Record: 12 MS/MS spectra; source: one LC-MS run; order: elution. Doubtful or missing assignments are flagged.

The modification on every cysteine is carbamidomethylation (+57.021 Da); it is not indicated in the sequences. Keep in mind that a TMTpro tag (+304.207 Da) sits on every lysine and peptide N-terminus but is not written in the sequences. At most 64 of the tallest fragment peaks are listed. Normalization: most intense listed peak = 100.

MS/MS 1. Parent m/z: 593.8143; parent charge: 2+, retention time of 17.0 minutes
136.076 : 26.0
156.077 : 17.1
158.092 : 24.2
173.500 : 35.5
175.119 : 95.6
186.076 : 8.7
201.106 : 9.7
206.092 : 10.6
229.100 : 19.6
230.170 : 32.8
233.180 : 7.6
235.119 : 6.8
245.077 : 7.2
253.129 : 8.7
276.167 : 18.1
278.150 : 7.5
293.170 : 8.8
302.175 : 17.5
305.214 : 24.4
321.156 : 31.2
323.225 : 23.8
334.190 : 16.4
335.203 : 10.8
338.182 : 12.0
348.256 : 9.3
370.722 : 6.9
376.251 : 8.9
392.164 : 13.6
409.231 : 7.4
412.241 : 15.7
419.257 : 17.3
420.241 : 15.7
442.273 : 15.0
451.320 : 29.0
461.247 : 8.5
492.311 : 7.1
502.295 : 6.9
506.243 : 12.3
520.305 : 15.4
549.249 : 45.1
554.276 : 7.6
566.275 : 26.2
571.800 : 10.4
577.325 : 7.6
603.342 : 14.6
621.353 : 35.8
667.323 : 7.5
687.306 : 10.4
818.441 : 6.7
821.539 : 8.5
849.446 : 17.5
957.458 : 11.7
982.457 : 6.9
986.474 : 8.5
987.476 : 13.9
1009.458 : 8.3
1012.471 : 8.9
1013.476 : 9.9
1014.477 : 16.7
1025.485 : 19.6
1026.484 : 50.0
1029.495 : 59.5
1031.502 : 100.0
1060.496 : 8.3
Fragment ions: 175.119 -> y1 +R, 338.182 -> y2 +Y, 566.275 -> y4 +PM, 667.323 -> y5 +T, 419.257 -> b1 +N, 520.305 -> b2 +T, 621.353 -> b3 +T, 849.446 -> b5 +PM, 158.092 -> y1-NH3, 321.156 -> y2-NH3, 549.249 -> y4-NH3, 502.295 -> b2-H2O, 603.342 -> b3-H2O, 492.311 -> a2, 392.164 -> PMY internal, 136.076 -> Y immonium, 305.214 -> cleaved tag
Candidate: NTTPMYR, high, 95%
Modified residues: only the fixed ones
Elemental formula: C45[13C]7H84N12[15N]2O15S
Theoretical neutral mass: 1185.6137 Da
Mass error: +0.3 ppm

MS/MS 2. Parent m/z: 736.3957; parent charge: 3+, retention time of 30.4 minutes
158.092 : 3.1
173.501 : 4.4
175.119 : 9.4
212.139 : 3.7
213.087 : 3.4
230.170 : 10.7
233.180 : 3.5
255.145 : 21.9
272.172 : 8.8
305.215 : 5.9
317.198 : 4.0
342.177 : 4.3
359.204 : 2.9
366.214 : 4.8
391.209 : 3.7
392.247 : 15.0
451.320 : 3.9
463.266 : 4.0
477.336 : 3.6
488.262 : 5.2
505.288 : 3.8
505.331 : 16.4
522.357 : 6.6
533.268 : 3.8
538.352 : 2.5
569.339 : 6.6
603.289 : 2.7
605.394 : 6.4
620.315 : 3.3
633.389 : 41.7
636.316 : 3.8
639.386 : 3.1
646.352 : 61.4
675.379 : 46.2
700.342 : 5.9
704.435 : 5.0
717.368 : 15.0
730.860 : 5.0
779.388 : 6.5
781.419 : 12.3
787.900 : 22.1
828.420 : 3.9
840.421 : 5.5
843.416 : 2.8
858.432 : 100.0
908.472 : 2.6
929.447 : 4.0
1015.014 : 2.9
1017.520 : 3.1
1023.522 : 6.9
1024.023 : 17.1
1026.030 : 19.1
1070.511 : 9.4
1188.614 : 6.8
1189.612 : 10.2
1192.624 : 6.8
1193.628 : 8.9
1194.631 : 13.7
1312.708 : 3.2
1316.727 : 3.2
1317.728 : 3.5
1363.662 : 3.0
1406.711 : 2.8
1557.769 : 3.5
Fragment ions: 175.119 -> y1 +R, 272.172 -> y2 +P, 359.204 -> y3 +S, 533.268 -> y5 +SS, 646.352 -> y6 +L, 858.432 -> y8 +PD, 1070.511 -> y10 +PD, 787.900 -> y15^2, 908.472 -> y17^2 +LQ, 392.247 -> b1 +S, 505.331 -> b2 +L, 633.389 -> b3 +Q, 569.339 -> b8^2, 675.379 -> b10^2 +PD, 781.419 -> b12^2 +PD, 158.092 -> y1-NH3, 255.145 -> y2-NH3, 342.177 -> y3-NH3, 840.421 -> y8-H2O, 1363.662 -> y13-NH3, 730.860 -> y14-NH3^2, 1557.769 -> y15-NH3, 779.388 -> y15-NH3^2, 843.416 -> y16-NH3^2, 477.336 -> a2, 605.394 -> a3, 213.087 -> PD internal, 505.288 -> PPPGR internal, 620.315 -> PPGRPD internal, 305.215 -> cleaved tag
Candidate: SLQPPPGRPDPDLSSSPR, very high, 99%
Modified residues: only the fixed ones
Elemental formula: C89[13C]7H156N26[15N]2O31
Theoretical neutral mass: 2206.1667 Da
Mass error: -0.6 ppm

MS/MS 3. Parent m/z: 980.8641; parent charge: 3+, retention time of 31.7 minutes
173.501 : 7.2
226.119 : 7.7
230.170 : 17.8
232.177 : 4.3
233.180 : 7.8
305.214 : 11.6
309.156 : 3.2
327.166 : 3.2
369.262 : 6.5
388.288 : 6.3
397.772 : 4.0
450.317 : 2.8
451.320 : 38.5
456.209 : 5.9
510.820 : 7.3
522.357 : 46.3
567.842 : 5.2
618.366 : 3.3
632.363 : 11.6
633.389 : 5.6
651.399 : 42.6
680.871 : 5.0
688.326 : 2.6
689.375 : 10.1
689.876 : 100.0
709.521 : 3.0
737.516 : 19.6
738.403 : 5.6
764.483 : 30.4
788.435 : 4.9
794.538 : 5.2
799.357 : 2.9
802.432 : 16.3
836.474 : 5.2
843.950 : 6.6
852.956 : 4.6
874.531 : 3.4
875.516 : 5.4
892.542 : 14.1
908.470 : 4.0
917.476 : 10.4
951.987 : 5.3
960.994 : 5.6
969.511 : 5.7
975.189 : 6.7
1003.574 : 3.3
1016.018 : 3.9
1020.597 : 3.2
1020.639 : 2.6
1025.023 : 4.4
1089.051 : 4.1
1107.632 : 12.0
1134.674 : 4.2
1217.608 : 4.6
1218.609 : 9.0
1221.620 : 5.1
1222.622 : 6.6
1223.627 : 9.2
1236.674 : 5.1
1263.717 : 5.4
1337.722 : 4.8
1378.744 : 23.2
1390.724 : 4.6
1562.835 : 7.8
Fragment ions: 451.320 -> y1 +K, 522.357 -> y2 +A, 651.399 -> y3 +E, 764.483 -> y4 +L, 892.542 -> y5 +Q, 1020.597 -> y6 +Q, 1107.632 -> y7 +S, 1236.674 -> y8 +E, 1337.722 -> y9 +T, 1562.835 -> y11 +PQ, 737.516 -> b1 +K, 369.262 -> b1^2, 794.538 -> b2 +G, 397.772 -> b2^2, 1020.639 -> b4 +PE, 510.820 -> b4^2, 1134.674 -> b5 +N, 567.842 -> b5^2, 1263.717 -> b6 +E, 632.363 -> b6^2, 1378.744 -> b7 +D, 689.876 -> b7^2, 738.403 -> b8^2 +P, 802.432 -> b9^2 +Q, 852.956 -> b10^2 +T, 917.476 -> b11^2 +E, 960.994 -> b12^2 +S, 1025.023 -> b13^2 +Q, 1089.051 -> b14^2 +Q, 633.389 -> y3-H2O, 874.531 -> y5-H2O, 875.516 -> y5-NH3, 1003.574 -> y6-NH3, 680.871 -> b7-H2O^2, 843.950 -> b10-H2O^2, 908.470 -> b11-H2O^2, 951.987 -> b12-H2O^2, 1016.018 -> b13-H2O^2, 709.521 -> a1, 975.189 -> precursor-NH3^3, 226.119 -> PQ internal, 309.156 -> PQT-H2O internal, 327.166 -> PQT internal, 456.209 -> PQTE internal, 305.214 -> cleaved tag
Candidate: KGPENEDPQTESQQLEAK, very high, 99%
Modified residues: only the fixed ones
Elemental formula: C107[13C]21H209N27[15N]6O44
Theoretical neutral mass: 2939.5658 Da
Mass error: +1.6 ppm

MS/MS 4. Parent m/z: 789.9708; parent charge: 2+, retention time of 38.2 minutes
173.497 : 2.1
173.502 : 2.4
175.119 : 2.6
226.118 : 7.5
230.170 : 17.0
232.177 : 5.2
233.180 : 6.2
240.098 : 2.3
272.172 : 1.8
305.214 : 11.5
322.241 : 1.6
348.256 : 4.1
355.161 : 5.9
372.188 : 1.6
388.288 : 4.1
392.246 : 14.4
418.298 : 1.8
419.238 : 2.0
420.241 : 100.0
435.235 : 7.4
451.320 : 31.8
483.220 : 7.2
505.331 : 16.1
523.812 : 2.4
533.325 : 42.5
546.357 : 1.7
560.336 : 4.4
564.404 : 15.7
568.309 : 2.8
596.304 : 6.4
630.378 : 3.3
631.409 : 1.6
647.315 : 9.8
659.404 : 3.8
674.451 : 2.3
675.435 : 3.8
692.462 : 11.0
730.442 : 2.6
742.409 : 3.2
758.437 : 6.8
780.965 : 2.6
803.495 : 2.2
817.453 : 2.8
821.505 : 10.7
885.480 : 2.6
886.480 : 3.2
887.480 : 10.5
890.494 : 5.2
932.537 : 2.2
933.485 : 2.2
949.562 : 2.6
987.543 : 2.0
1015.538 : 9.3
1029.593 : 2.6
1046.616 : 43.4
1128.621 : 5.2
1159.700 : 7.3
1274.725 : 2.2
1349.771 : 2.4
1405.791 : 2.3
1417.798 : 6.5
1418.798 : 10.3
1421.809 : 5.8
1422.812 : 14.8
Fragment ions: 451.320 -> y1 +K, 564.404 -> y2 +L, 692.462 -> y3 +Q, 821.505 -> y4 +E, 949.562 -> y5 +Q, 1046.616 -> y6 +P, 523.812 -> y6^2, 1159.700 -> y7 +I, 420.241 -> b1 +D, 533.325 -> b2 +I, 630.378 -> b3 +P, 758.437 -> b4 +Q, 887.480 -> b5 +E, 1015.538 -> b6 +Q, 1128.621 -> b7 +L, 674.451 -> y3-H2O, 675.435 -> y3-NH3, 803.495 -> y4-H2O, 932.537 -> y5-NH3, 1029.593 -> y6-NH3, 392.246 -> a1, 505.331 -> a2, 730.442 -> a4, 987.543 -> a6, 780.965 -> precursor-H2O^2, 226.118 -> PQ internal, 355.161 -> PQE internal, 483.220 -> PQEQ internal, 596.304 -> PQEQL internal, 305.214 -> cleaved tag
Candidate: DIPQEQLK, very high, 99%
Modified residues: only the fixed ones
Elemental formula: C58[13C]14H121N13[15N]4O21
Theoretical neutral mass: 1577.9274 Da
Mass error: -0.2 ppm

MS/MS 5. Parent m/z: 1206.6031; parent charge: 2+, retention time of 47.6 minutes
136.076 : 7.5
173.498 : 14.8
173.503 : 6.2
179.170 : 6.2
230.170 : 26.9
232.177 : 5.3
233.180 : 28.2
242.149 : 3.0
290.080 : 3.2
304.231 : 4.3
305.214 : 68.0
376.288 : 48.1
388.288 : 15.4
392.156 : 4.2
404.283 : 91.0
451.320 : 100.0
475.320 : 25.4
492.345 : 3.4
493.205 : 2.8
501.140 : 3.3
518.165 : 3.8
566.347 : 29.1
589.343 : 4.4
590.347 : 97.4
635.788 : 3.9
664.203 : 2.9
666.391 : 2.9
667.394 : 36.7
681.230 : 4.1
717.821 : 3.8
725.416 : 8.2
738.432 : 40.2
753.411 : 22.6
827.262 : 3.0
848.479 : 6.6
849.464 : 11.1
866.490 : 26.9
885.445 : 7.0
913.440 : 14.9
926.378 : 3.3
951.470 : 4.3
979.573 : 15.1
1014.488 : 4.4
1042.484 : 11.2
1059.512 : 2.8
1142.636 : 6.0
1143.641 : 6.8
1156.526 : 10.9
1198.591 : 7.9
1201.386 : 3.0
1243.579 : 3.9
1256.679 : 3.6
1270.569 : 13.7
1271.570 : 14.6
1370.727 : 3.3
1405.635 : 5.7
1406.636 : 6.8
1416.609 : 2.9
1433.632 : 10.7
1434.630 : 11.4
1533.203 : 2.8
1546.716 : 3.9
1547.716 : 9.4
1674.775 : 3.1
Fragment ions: 451.320 -> y1 +K, 566.347 -> y2 +D, 667.394 -> y3 +T, 738.432 -> y4 +A, 866.490 -> y5 +Q, 979.573 -> y6 +I, 1142.636 -> y7 +Y, 1256.679 -> y8 +N, 1370.727 -> y9 +N, 404.283 -> b1 +V, 475.320 -> b2 +A, 590.347 -> b3 +D, 753.411 -> b4 +Y, 913.440 -> b5 +C, 1042.484 -> b6 +E, 1156.526 -> b7 +N, 1270.569 -> b8 +N, 1433.632 -> b9 +Y, 1546.716 -> b10 +I, 1674.775 -> b11 +Q, 848.479 -> y5-H2O, 849.464 -> y5-NH3, 1416.609 -> b9-NH3, 376.288 -> a1, 725.416 -> a4, 885.445 -> a5, 1014.488 -> a6, 1405.635 -> a9, 242.149 -> IQ internal, 290.080 -> CE internal, 392.156 -> NNY internal, 518.165 -> CENN internal, 136.076 -> Y immonium, 305.214 -> cleaved tag, 1143.641 -> y7 isotope, 1271.570 -> b8 isotope, 1406.636 -> a9 isotope, 1434.630 -> b9 isotope
Candidate: VADYCENNYIQATDK, very high, 99%
Modified residues: only the fixed ones
Elemental formula: C92[13C]14H164N22[15N]4O35S
Theoretical neutral mass: 2411.1924 Da
Mass error: -0.3 ppm

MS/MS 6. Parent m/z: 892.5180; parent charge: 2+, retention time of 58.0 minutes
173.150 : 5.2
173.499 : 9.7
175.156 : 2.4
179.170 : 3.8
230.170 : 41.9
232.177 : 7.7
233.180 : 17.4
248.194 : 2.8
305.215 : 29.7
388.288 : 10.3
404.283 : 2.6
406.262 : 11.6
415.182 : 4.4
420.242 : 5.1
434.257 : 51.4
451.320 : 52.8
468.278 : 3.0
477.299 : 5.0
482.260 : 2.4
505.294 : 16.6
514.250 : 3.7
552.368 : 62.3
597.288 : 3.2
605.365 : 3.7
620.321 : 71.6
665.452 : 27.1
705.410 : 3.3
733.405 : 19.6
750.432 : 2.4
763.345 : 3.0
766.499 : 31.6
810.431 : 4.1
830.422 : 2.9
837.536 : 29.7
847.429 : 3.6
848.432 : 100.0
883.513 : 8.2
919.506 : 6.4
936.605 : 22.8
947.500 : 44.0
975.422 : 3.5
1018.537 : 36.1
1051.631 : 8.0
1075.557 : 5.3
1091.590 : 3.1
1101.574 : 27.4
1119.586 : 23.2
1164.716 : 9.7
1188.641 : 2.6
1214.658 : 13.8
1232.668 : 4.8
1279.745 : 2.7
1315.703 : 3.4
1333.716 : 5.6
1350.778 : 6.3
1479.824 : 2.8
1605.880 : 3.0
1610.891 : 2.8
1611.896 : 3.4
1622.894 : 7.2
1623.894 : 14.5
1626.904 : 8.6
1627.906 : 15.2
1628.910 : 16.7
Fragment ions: 451.320 -> y1 +K, 552.368 -> y2 +T, 665.452 -> y3 +I, 766.499 -> y4 +T, 837.536 -> y5 +A, 936.605 -> y6 +V, 1051.631 -> y7 +D, 1164.716 -> y8 +L, 1279.745 -> y9 +D, 1350.778 -> y10 +A, 434.257 -> b1 +E, 505.294 -> b2 +A, 620.321 -> b3 +D, 733.405 -> b4 +L, 848.432 -> b5 +D, 947.500 -> b6 +V, 1018.537 -> b7 +A, 1119.586 -> b8 +T, 1232.668 -> b9 +I, 1333.716 -> b10 +T, 830.422 -> b5-H2O, 1101.574 -> b8-H2O, 1214.658 -> b9-H2O, 1315.703 -> b10-H2O, 406.262 -> a1, 477.299 -> a2, 705.410 -> a4, 919.506 -> a6, 1091.590 -> a8, 883.513 -> precursor-H2O^2, 415.182 -> ADLD internal, 305.215 -> cleaved tag
Candidate: EADLDVATITK, very high, 99%
Modified residues: only the fixed ones
Elemental formula: C66[13C]14H136N14[15N]4O26
Theoretical neutral mass: 1783.0224 Da
Mass error: -0.5 ppm

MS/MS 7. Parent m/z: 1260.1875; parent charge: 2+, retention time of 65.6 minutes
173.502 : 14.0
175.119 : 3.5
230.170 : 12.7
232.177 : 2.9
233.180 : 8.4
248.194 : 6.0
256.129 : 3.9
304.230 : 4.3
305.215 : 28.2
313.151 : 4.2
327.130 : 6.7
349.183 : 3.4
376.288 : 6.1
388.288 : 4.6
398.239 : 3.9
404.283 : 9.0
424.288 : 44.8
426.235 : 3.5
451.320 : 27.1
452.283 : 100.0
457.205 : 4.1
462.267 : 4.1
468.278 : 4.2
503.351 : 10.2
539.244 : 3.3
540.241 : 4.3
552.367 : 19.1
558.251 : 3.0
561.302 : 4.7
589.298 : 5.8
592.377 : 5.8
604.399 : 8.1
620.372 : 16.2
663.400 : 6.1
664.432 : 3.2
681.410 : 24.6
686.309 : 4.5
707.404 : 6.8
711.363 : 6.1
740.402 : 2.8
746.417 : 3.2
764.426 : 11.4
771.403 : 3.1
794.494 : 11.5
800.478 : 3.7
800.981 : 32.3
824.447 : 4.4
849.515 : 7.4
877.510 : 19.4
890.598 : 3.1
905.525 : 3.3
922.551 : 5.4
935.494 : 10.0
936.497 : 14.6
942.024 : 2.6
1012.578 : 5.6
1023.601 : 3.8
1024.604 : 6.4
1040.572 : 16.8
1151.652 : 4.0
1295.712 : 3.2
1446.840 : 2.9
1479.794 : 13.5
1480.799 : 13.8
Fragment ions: 451.320 -> y1 +K, 552.367 -> y2 +T, 681.410 -> y3 +E, 794.494 -> y4 +I, 922.551 -> y5 +Q, 1023.601 -> y6 +T, 1151.652 -> y7 +Q, 1295.712 -> y9 +GS, 1479.794 -> y11 +PS, 740.402 -> y11^2, 452.283 -> b1 +F, 620.372 -> b3 +PA, 707.404 -> b4 +S, 764.426 -> b5 +G, 877.510 -> b6 +L, 1040.572 -> b7 +Y, 663.400 -> y3-H2O, 905.525 -> y5-NH3, 746.417 -> b5-H2O, 424.288 -> a1, 592.377 -> a3, 849.515 -> a6, 1012.578 -> a7, 256.129 -> PAS internal, 313.151 -> PASG internal, 426.235 -> PASGL internal, 457.205 -> PSGSQ internal, 558.251 -> PSGSQT internal, 589.298 -> PASGLY internal, 305.215 -> cleaved tag, 1480.799 -> y11 isotope
Candidate: FPASGLYPSGSQTQIETK, very high, 99%
Modified residues: only the fixed ones
Elemental formula: C101[13C]14H181N23[15N]4O35
Theoretical neutral mass: 2518.3564 Da
Mass error: +1.6 ppm

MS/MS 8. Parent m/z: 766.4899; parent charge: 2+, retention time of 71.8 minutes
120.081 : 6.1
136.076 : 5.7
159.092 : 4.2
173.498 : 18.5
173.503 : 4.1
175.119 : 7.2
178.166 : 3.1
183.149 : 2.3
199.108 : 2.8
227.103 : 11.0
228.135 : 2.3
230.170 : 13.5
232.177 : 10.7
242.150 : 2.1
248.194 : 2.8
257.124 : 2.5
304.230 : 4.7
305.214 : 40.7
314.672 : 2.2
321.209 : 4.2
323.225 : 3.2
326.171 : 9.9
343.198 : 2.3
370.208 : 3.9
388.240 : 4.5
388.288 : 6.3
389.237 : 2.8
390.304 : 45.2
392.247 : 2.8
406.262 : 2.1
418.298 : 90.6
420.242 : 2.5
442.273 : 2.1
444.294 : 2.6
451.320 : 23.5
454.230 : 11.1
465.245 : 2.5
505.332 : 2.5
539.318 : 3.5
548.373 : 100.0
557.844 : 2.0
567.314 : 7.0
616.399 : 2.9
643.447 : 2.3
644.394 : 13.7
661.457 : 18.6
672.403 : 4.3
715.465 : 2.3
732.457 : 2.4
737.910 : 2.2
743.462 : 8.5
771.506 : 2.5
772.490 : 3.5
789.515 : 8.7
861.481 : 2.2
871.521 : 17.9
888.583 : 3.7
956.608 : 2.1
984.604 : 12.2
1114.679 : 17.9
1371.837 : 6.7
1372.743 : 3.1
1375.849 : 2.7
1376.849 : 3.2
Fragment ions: 451.320 -> y1 +K, 548.373 -> y2 +P, 661.457 -> y3 +L, 789.515 -> y4 +Q, 888.583 -> y5 +V, 1114.679 -> y7 +PE, 557.844 -> y7^2, 418.298 -> b1 +I, 644.394 -> b3 +PE, 743.462 -> b4 +V, 871.521 -> b5 +Q, 984.604 -> b6 +L, 643.447 -> y3-H2O, 771.506 -> y4-H2O, 772.490 -> y4-NH3, 390.304 -> a1, 616.399 -> a3, 715.465 -> a4, 956.608 -> a6, 199.108 -> PE-CO internal, 227.103 -> PE internal, 228.135 -> VQ internal, 242.150 -> QL internal, 326.171 -> PEV internal, 454.230 -> PEVQ internal, 567.314 -> PEVQL internal, 305.214 -> cleaved tag
Candidate: IPEVQLPK, low, 50%; LPEVQLPK, low, 50%
The sequence fits with Ile and with Leu.

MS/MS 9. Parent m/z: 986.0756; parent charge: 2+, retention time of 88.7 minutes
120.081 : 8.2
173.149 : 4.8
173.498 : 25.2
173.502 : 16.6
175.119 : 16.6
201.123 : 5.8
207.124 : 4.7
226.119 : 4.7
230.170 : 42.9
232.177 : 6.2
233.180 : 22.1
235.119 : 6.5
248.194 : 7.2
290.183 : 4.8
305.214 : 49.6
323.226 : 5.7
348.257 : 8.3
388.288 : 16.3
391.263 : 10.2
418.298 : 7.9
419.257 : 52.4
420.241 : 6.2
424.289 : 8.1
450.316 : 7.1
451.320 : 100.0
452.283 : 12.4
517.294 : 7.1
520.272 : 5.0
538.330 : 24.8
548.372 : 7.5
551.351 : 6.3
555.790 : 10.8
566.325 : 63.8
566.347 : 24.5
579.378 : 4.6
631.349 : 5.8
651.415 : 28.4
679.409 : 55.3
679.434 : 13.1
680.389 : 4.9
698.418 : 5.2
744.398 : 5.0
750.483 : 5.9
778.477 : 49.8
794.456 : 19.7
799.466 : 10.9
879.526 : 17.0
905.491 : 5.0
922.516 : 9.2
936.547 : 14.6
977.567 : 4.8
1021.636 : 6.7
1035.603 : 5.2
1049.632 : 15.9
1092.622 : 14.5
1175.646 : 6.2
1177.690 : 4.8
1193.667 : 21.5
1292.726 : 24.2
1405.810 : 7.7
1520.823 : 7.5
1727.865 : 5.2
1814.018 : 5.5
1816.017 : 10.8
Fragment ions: 451.320 -> y1 +K, 566.347 -> y2 +D, 679.434 -> y3 +I, 794.456 -> y4 +D, 922.516 -> y5 +Q, 1035.603 -> y6 +L, 1092.622 -> y7 +G, 1193.667 -> y8 +T, 419.257 -> b1 +N, 566.325 -> b2 +F, 679.409 -> b3 +I, 778.477 -> b4 +V, 879.526 -> b5 +T, 936.547 -> b6 +G, 1049.632 -> b7 +L, 1177.690 -> b8 +Q, 1292.726 -> b9 +D, 1405.810 -> b10 +I, 1520.823 -> b11 +D, 905.491 -> y5-NH3, 391.263 -> a1, 538.330 -> a2, 651.415 -> a3, 750.483 -> a4, 1021.636 -> a7, 977.567 -> precursor-NH3^2, 201.123 -> VT internal, 120.081 -> F immonium, 305.214 -> cleaved tag
Candidate: NFIVTGLQDIDK, very high, 99%
Modified residues: only the fixed ones
Elemental formula: C77[13C]14H149N17[15N]4O26
Theoretical neutral mass: 1970.1334 Da
Mass error: +1.7 ppm

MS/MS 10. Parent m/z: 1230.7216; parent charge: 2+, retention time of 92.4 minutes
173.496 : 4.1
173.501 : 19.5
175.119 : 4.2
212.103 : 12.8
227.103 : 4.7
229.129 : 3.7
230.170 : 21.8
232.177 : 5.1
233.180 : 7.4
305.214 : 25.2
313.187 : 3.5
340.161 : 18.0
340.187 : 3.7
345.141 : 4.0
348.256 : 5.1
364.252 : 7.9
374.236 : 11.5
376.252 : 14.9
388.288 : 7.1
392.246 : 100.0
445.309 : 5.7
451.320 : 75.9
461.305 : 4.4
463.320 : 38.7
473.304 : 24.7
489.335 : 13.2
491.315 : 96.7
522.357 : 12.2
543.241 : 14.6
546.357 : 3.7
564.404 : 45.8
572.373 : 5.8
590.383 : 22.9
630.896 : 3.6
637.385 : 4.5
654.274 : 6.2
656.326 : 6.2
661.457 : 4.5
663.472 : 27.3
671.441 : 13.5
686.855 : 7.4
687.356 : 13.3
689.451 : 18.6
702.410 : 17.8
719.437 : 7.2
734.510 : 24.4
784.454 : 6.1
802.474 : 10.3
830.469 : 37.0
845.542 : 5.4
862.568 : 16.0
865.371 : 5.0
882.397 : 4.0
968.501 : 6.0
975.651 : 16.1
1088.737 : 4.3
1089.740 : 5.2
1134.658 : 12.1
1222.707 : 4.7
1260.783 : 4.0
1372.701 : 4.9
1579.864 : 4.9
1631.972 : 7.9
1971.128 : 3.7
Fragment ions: 451.320 -> y1 +K, 564.404 -> y2 +L, 663.472 -> y3 +V, 734.510 -> y4 +A, 862.568 -> y5 +Q, 975.651 -> y6 +L, 1088.737 -> y7 +I, 392.246 -> b1 +S, 491.315 -> b2 +V, 702.410 -> b4 +PN, 830.469 -> b5 +Q, 1372.701 -> b10, 845.542 -> y5-NH3, 473.304 -> b2-H2O, 364.252 -> a1, 463.320 -> a2, 802.474 -> a5, 212.103 -> PN internal, 313.187 -> LQA internal, 340.161 -> PNQ internal, 345.141 -> TNE internal, 543.241 -> PTTNE internal, 656.326 -> PTTNEI internal, 305.214 -> cleaved tag, 1089.740 -> y7 isotope
Candidate: SVPNQPTTNEILQAVLK, very high, 99%
Modified residues: only the fixed ones
Elemental formula: C97[13C]14H188N24[15N]4O33
Theoretical neutral mass: 2459.4245 Da
Mass error: +1.7 ppm

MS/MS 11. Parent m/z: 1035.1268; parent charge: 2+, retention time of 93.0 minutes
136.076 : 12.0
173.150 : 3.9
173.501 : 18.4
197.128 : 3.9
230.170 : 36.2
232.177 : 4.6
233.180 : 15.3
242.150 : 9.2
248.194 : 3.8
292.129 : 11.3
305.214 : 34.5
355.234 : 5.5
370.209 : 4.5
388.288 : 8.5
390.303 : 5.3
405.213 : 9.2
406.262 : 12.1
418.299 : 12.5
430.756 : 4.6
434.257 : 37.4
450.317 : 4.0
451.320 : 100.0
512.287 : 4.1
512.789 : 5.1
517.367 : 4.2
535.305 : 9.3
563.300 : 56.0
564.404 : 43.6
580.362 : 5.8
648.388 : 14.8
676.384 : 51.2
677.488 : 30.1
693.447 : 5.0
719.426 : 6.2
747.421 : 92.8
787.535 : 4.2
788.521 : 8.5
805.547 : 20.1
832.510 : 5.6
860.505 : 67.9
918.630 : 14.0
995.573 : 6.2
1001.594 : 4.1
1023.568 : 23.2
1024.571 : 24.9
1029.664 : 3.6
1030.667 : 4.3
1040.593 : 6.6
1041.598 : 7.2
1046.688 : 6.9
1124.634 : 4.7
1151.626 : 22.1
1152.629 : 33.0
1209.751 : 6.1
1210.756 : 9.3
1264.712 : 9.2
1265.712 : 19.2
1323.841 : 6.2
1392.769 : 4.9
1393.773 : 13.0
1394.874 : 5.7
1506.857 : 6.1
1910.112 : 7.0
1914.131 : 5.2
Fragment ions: 451.320 -> y1 +K, 564.404 -> y2 +L, 677.488 -> y3 +L, 805.547 -> y4 +Q, 918.630 -> y5 +I, 1046.688 -> y6 +Q, 1209.751 -> y7 +Y, 434.257 -> b1 +E, 563.300 -> b2 +E, 676.384 -> b3 +L, 747.421 -> b4 +A, 860.505 -> b5 +L, 1023.568 -> b6 +Y, 1151.626 -> b7 +Q, 1264.712 -> b8 +I, 1392.769 -> b9 +Q, 787.535 -> y4-H2O, 788.521 -> y4-NH3, 1029.664 -> y6-NH3, 406.262 -> a1, 535.305 -> a2, 648.388 -> a3, 719.426 -> a4, 832.510 -> a5, 995.573 -> a6, 242.150 -> QI internal, 292.129 -> YQ internal, 355.234 -> IQL internal, 370.209 -> QIQ internal, 405.213 -> LYQ internal, 136.076 -> Y immonium, 305.214 -> cleaved tag, 1024.571 -> b6 isotope, 1030.667 -> y6-NH3 isotope
Candidate: EELALYQIQLLK, very high, 99%
Modified residues: only the fixed ones
Elemental formula: C84[13C]14H163N17[15N]4O26
Theoretical neutral mass: 2068.2429 Da
Mass error: -1.9 ppm

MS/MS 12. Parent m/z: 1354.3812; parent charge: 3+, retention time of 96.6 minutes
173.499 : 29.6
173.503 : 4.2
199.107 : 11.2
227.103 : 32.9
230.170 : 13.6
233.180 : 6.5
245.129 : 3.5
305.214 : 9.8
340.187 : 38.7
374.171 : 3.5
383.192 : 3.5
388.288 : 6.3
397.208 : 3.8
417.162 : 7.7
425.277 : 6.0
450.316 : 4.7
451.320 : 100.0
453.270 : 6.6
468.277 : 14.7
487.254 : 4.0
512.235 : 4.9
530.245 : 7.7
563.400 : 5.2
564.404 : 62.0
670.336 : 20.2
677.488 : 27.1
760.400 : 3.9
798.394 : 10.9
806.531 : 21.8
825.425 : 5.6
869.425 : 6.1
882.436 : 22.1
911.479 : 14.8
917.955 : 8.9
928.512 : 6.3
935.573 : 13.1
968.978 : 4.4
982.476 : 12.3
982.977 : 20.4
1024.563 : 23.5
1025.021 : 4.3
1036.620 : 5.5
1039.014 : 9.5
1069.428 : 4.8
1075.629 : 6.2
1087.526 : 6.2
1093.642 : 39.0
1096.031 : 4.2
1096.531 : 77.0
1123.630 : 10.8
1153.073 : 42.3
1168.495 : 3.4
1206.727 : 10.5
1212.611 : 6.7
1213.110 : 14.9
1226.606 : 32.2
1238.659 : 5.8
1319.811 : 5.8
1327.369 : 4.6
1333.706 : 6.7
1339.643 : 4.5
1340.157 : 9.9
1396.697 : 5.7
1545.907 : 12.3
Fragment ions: 451.320 -> y1 +K, 564.404 -> y2 +I, 677.488 -> y3 +I, 806.531 -> y4 +E, 935.573 -> y5 +E, 1036.620 -> y6 +T, 1093.642 -> y7 +G, 1206.727 -> y8 +I, 1319.811 -> y9 +L, 1545.907 -> y11 +PE, 468.277 -> b1 +Y, 670.336 -> b3 +SD, 798.394 -> b4 +Q, 911.479 -> b5 +L, 1024.563 -> b6 +I, 1123.630 -> b7 +V, 1238.659 -> b8 +D, 1075.629 -> y7-H2O, 199.107 -> PT internal, 227.103 -> PE internal, 245.129 -> FP internal, 340.187 -> PEL internal, 374.171 -> FPE internal, 417.162 -> TEDA internal, 453.270 -> PELI internal, 487.254 -> LFPE internal, 305.214 -> cleaved tag
Candidate: YSDQLIVDM[Oxidation]PTEDAELDLFPELIGTEEIIK, high, 90%
Modified residues: oxidation on M9
Elemental formula: C170[13C]14H292N34[15N]4O61S
Theoretical neutral mass: 4060.0987 Da
Mass error: +5.7 ppm

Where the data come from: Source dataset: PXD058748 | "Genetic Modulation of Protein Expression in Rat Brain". Organism of origin: Rattus norvegicus. Recorded for this sample: material: whole brain. The enzyme used for digestion was trypsin. Note that the data were acquired on Orbitrap Fusion with HCD fragmentation.